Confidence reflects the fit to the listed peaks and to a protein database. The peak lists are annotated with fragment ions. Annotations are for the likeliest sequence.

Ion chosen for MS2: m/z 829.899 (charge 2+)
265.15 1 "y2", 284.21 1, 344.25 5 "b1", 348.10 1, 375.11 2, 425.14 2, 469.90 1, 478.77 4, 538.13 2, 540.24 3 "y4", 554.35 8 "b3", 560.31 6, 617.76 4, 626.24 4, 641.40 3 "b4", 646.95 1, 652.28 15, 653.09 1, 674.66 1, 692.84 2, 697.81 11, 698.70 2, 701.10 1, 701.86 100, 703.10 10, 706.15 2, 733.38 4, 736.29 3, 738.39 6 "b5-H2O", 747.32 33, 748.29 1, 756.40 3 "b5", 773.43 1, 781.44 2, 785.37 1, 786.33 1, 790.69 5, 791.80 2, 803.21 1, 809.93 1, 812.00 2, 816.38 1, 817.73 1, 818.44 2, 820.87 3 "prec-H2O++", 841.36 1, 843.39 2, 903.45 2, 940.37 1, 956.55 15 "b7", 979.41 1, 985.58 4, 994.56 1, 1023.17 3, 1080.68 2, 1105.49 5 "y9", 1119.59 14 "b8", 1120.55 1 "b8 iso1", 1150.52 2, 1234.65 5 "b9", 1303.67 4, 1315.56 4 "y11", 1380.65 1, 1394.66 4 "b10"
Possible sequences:
1. [TMT6plex]-NPLSDSLYDC[Carbamidomethyl]VF 99%
Modified residues: a TMT 6/10/11-plex tag on the N-terminus and carbamidomethylation on C10 | Chemical formula: C71[13C]4H112N15[15N]O24S | Calculated monoisotopic mass: 1657.7861 Da | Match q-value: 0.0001 | Source protein: Protein-glutamine gamma-glutamyltransferase 2 (Tgm2, Q9WVJ6) | Location: 610-621 | Measured neutral mass: 1657.783 Da | Cleavage: one end was not made by the enzyme | Order not fixed by the main ion series: P2-L3, S6-L7, V11-F12

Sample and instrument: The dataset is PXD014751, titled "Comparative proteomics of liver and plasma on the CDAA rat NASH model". The sample analysed here came from Rattus norvegicus. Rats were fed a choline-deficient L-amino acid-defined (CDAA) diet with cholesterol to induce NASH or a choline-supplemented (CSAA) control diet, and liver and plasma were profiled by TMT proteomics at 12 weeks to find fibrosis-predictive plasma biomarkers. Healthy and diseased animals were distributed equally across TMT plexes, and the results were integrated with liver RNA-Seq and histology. Conditions of this sample: strain: Han Wistar (RjHan:WI); time: 12 weeks on diet; diet: CDAA and CSAA animals mixed in one TMT plex. Proteolysis was carried out with trypsin. Measured on Orbitrap Fusion Lumos (CID). The fragment scans are low resolution (about ±0.5 m/z).